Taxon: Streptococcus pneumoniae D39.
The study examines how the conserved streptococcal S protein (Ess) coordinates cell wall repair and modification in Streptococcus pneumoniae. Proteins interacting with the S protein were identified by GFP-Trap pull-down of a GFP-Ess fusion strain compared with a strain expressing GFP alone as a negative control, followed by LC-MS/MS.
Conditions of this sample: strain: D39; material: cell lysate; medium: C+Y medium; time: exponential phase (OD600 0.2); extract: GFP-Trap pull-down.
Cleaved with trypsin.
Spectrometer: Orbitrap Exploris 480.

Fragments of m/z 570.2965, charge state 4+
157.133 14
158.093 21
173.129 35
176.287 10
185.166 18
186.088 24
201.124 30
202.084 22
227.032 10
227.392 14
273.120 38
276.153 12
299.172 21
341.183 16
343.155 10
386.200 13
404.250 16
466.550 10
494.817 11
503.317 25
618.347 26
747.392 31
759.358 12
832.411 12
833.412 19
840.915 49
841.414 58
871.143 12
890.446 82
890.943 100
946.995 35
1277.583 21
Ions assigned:
158.09 → NA-CO internal
173.13 → a2
186.09 → NA internal
201.12 → b2
202.08 → SN internal
273.12 → SNA internal
276.15 → y2
299.17 → NAI internal
386.20 → b4
404.25 → y3
503.32 → y4
618.35 → y5
747.39 → y6
832.41 → y14-NH3 2+
840.92 → y14 2+
841.41 → y14 2+ isotope
890.45 → y15 2+
890.94 → y15 2+ isotope
947.00 → y16 2+
Likeliest peptide: LSNAIVANRYDNSLEDVKEK 0.90
PTMs: none
Formula: C97H160N28O35
Calculated monoisotopic mass: 2277.1601 Da
From protein: UDP-glucose 6-dehydrogenase (cps2K, Q9ZIH8)
Protein's organism: Streptococcus pneumoniae
Measured neutral mass: 2277.157 Da
Order taken from the database: L1-S2, N3-A4, A7-L14, E19-K20